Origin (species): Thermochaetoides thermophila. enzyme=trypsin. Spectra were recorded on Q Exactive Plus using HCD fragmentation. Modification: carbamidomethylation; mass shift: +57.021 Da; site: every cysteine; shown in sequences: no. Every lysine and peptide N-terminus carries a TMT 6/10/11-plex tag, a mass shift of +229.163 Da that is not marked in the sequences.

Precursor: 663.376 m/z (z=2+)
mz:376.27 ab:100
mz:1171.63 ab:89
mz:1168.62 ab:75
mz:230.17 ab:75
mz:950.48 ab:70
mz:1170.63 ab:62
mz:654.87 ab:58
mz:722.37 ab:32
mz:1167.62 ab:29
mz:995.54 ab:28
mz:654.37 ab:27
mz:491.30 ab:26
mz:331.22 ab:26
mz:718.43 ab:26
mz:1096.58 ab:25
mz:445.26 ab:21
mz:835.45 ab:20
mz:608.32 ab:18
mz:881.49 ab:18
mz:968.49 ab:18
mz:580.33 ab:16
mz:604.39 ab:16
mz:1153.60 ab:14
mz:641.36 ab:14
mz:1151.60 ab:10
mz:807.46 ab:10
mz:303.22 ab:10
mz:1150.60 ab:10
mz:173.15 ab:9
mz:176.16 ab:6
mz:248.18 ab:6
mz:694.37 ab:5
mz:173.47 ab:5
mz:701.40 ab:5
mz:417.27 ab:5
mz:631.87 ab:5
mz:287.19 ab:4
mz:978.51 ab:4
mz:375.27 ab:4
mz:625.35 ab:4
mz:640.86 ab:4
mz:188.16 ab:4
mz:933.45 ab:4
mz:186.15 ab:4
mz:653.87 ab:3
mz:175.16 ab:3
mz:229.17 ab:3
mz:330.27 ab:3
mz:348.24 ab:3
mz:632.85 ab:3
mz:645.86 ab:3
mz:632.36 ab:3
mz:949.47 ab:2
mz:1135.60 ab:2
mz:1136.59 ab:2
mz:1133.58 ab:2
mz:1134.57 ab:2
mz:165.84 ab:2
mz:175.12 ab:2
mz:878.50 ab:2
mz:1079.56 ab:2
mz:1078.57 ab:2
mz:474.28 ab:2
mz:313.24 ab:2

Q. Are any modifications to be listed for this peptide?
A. No, nothing to report.

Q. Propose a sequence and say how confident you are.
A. TNYNIDK
Confidence: 99%
Next best: none

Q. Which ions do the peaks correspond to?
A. {"376.27": "y1", "491.30": "y2", "604.39": "y3", "718.43": "y4", "881.49": "y5", "995.54": "y6", "331.22": "b1", "445.26": "b2", "608.32": "b3", "722.37": "b4", "835.45": "b5", "950.48": "b6", "474.28": "y2-NH3", "701.40": "y4-NH3", "978.51": "y6-NH3", "933.45": "b6-NH3", "303.22": "a1", "417.27": "a2", "580.33": "a3", "694.37": "a4", "807.46": "a5", "654.37": "precursor-H2O 2+", "654.87": "precursor-NH3 2+", "230.17": "intact tag"}

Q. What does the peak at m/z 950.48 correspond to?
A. The signal at m/z 950.48 is annotated b6: the first 6 residues (TNYNID), charge 1+.

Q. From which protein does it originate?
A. GTP-binding protein (CTHT_0032610, G0S584, Chaetomium thermophilum), residues 124 to 130.

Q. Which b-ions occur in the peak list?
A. b1, b2, b3, b4, b5 and b6.

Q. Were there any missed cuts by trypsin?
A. Missed cleavages: none.